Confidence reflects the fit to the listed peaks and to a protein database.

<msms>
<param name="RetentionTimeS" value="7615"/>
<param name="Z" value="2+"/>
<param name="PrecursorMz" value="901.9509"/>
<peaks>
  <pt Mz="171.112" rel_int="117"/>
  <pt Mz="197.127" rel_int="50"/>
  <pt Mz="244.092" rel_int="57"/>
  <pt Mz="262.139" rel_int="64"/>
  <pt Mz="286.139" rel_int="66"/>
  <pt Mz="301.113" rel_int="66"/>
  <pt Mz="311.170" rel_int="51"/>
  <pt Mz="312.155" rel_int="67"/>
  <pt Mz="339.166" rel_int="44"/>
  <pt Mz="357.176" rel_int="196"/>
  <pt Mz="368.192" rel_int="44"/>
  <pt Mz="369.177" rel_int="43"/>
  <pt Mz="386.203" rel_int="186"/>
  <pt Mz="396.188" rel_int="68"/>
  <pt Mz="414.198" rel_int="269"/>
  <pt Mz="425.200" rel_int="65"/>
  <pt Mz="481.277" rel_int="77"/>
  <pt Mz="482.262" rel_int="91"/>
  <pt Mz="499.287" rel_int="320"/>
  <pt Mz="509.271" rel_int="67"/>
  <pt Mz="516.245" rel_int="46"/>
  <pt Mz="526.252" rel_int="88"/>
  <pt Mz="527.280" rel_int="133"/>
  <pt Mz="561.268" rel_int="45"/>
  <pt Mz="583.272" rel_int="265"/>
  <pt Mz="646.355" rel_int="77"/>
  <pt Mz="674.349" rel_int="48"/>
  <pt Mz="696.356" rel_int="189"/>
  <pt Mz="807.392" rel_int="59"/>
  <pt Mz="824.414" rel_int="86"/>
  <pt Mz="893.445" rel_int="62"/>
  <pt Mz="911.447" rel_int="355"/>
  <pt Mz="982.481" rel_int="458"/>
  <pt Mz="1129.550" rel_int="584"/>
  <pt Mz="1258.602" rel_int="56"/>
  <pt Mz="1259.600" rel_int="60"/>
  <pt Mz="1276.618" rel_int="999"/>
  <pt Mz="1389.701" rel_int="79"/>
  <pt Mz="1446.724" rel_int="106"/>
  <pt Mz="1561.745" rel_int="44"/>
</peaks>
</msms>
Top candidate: LGADGIFFASQLGTYDK
Conf.: 0.99
Other candidates: n/a
Elemental formula: C83H123N19O26 | Calculated mass: 1801.8887 Da | Backbone bonds with an ion: 14 of 16 | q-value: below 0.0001 | Source protein: Uroporphyrinogen decarboxylase family protein (WMQ36_17155, A0ABV1D8I5) | Position in protein: 48-64 | Protein's organism: Enterocloster hominis | Stretches of unproven order: L1-G2, D16-K17
Fragment assignments: y11 at 1276.618, y10 at 1129.550, y9 at 982.481, y8 at 911.447, a6 at 499.287, b5 at 414.198, y5 at 583.272, b4 at 357.176, y6 at 696.356, a5 at 386.203, b6 at 527.280, b2 at 171.112, y13 at 1446.724, y4 at 526.252, y7 at 824.414, y12 at 1389.701, a7 at 646.355, b5-H2O at 396.188, b6-H2O at 509.271, int. GADG at 301.113, int. DGI at 286.139, y3 at 425.200, y2 at 262.139, precursor-NH3^2 at 893.445, y11-NH3 at 1259.600, y7-NH3 at 807.392, int. GAD at 244.092, y11-H2O at 1258.602, b7 at 674.349, y14 at 1561.745, b4-H2O at 339.166

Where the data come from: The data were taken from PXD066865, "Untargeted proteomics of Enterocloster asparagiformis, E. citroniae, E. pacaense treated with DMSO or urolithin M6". Sample conditions: material: cell lysate; treatment: vehicle (DMSO); time: 4 h. Protease for the digest: trypsin. Instrument | Orbitrap Fusion.